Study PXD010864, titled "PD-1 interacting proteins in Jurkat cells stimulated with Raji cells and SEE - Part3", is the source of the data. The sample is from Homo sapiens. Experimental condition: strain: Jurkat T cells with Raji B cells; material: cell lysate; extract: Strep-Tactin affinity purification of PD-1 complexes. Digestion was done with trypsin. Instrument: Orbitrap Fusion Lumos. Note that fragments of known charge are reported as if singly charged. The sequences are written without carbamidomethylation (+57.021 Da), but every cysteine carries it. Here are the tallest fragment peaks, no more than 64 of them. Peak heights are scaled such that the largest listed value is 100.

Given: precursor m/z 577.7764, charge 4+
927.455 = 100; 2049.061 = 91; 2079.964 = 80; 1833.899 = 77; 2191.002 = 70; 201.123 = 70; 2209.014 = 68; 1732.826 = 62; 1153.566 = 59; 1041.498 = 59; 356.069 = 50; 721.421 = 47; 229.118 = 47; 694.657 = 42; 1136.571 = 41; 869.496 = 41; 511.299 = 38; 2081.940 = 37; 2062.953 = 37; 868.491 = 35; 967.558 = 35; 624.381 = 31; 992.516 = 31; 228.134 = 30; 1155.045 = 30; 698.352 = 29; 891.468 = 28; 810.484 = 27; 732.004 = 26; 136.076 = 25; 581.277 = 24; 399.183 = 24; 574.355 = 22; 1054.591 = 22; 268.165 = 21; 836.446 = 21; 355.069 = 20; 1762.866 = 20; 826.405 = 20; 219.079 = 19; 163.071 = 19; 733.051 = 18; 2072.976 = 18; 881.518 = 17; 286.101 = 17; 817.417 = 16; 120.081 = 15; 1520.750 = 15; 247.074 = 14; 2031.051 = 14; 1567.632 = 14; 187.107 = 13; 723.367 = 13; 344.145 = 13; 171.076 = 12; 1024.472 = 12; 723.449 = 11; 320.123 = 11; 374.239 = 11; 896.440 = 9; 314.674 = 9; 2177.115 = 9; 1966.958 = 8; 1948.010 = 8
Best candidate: VEDMAELTCLNEASVLHNLK, carrying a sodium ion in place of a proton (+21.982 Da) at an undetermined site [90%]
Peak assignments: 201.123 [a(2)], 229.118 [b(2)], 344.145 [b(3)], 374.239 [y(3)], 511.299 [y(4)], 624.381 [y(5)], 723.449 [y(6)], 810.484 [y(7)], 817.417 [y(14)++], 881.518 [y(8)], 1520.750 [y(13)], 1567.632 [b(14)-H2O], 1762.866 [y(15)], 1833.899 [y(16)], 2062.953 [y(18)-NH3], 2079.964 [y(18)], 2191.002 [y(19)-H2O], 2209.014 [y(19)]